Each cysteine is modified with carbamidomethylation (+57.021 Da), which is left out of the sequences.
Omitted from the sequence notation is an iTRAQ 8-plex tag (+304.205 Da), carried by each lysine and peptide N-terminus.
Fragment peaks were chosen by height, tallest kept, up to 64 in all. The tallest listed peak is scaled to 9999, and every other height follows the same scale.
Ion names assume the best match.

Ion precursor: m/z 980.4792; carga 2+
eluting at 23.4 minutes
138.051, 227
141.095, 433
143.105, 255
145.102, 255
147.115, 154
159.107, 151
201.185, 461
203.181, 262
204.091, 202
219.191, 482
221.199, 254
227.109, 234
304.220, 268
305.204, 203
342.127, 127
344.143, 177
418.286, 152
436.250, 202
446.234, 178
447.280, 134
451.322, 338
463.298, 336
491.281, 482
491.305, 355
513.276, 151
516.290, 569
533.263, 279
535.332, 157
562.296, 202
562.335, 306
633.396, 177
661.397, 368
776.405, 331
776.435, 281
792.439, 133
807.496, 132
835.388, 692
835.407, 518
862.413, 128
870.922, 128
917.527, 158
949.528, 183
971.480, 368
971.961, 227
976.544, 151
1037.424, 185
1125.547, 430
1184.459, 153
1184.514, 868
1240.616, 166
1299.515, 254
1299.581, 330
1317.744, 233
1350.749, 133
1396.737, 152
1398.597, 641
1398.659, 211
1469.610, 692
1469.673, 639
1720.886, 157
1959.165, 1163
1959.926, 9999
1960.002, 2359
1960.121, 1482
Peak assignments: 446.234 (y4), 533.263 (y5), 835.388 (y8), 1184.514 (y11), 1398.597 (y13), 1469.673 (y14), 562.335 (b2), 661.397 (b3), 776.435 (b4), 1125.547 (b7), 463.298 (a1), 633.396 (a3), 971.480 (precursor-H2O^2), 971.961 (precursor-NH3^2), 1959.926 (precursor)
Candidate peptides:
- WAVDFSDNSTSPSSR, 0.99
Mods: only the fixed ones
Elemental formula: C77[13C]7H126N23[15N]O30
Theoretical neutral mass: 1958.9277 Da
Precursor mass error: +8.2 ppm
Intensity explained: 49%
Bonds covered: 7 of 14
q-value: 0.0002
Neutral mass: 1958.944 Da
Order taken from the database: F5-D7, N8-T10, P12-R15

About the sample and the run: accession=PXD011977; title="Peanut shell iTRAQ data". Sample species: Arachis hypogaea. Sample details: run type: fraction series; material: shell; extract: high-pH reversed-phase peptide fraction; itraq channels: mixed treatment conditions. Digestion of the proteins employed trypsin. Instrument of acquisition: TripleTOF 5600.